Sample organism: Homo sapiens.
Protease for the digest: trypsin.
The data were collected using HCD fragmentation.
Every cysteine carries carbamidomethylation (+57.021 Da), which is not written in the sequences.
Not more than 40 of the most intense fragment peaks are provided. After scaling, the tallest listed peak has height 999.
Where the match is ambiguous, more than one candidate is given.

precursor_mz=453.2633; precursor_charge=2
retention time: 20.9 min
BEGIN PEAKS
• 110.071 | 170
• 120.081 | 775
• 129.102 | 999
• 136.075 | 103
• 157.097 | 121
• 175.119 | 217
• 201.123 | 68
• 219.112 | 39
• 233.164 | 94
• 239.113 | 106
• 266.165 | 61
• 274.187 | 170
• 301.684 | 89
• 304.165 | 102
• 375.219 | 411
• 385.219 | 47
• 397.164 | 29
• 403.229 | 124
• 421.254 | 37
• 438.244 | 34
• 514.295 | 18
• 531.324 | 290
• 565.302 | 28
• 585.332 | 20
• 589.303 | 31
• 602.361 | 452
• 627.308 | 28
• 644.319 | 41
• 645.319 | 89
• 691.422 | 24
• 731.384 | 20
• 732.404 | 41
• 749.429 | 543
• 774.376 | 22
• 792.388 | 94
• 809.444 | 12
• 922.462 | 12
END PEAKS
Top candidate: GVFAKEVR
Probability: 99%
Not ruled out: none
Calculated monoisotopic mass: 904.5131 Da
Explained intensity: 81%
Cleavages seen: 6 of 7
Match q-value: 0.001
Precursor neutral mass: 904.512 Da
Specificity: one end was not made by the enzyme
Fragment assignments: 120.081 = F immonium, 129.102 = a2, 157.097 = b2, 175.119 = y1, 219.112 = internal FA, 266.165 = y4++, 274.187 = y2, 301.684 = y5++, 304.165 = b3, 375.219 = y6++, 385.219 = y3-H2O, 403.229 = y3, 514.295 = y4-NH3, 531.324 = y4, 585.332 = y5-NH3, 602.361 = y5, 732.404 = y6-NH3, 749.429 = y6